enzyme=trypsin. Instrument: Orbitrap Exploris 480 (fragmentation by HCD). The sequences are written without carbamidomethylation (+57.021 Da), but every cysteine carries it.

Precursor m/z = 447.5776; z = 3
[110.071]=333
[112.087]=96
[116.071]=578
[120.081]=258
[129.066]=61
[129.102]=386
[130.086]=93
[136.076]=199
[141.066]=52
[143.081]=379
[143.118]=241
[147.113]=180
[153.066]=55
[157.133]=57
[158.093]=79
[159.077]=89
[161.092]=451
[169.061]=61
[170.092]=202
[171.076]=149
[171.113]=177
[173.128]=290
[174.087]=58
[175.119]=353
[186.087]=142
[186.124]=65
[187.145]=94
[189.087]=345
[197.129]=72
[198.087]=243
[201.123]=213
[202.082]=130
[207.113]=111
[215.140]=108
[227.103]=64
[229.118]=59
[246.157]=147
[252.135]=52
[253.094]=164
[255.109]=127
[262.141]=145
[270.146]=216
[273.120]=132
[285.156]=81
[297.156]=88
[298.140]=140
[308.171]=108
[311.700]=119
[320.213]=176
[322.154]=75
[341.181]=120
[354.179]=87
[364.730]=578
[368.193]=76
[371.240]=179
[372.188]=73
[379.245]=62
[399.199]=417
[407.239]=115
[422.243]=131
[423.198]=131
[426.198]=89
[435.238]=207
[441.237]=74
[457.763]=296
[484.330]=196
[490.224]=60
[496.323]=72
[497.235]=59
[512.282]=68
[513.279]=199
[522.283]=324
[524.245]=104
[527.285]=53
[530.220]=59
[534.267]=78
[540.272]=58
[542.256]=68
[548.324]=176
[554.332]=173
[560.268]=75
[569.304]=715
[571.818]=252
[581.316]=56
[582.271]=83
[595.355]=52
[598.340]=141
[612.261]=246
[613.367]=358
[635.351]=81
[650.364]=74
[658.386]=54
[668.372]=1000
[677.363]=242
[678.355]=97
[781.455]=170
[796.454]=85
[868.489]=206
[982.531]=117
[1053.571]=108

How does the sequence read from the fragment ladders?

The uncharged mass of the precursor at m/z 447.5776 (3+) is 1339.711 Da.

Reading the y ions from the C-terminus, with water plus a proton (19.018) as the start:
y1 147.113: +128.095 = K
y2 262.141: +115.028 = D
y3 399.199: +137.058 = H
y4 512.282: +113.083 = L/I
y5 569.304: +57.022 = G
y6 668.372: +99.068 = V
y7 781.455: +113.083 = L/I
y8 868.489: +87.034 = S
y9 982.531: +114.042 = N
y10 1053.571: +71.040 = A
Going from the last y ion to the whole peptide (MH+): 287.15 = a gap that could be M + R

We read the b series from the N-terminus, starting from a proton (1.007):
b2 189.087: +188.080 = a gap that could be G + M, or S + T
b? 560.268: +371.181 = residues not identified by this step

The complement of y 1053.571 lies 99.07 from b 189.087: V

Partial sequence: <gap 188.080>VANSLVGLHDK. L is written for L/I.

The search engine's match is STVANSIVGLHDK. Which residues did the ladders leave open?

188.080: ST, 188.080 by calculation
Its calculated mass is 1339.710 Da, and the precursor gives 1339.711.

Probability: 0.99
Explained peaks: {"y1 +K": 147.113, "y2 +D": 262.141, "y3 +H": 399.199, "y4 +L": 512.282, "y5 +G": 569.304, "y5^2": 285.156, "y6 +V": 668.372, "y7 +I": 781.455, "y8 +S": 868.489, "y9 +N": 982.531, "y10 +A": 1053.571, "y10^2": 527.285, "b2 +ST": 189.087, "b6": 560.268, "y1-18": 129.102, "y1-17": 130.086, "y6-18": 650.364, "b2-18": 171.076, "b3-18": 270.146, "b4-18": 341.181, "b6-18": 542.256, "a2": 161.092, "internal ANS-18": 255.109, "internal ANS": 273.120, "internal GLH": 308.171, "internal VANS": 372.188, "internal VGLH": 407.239, "internal GLHD": 423.198, "immonium H": 110.071}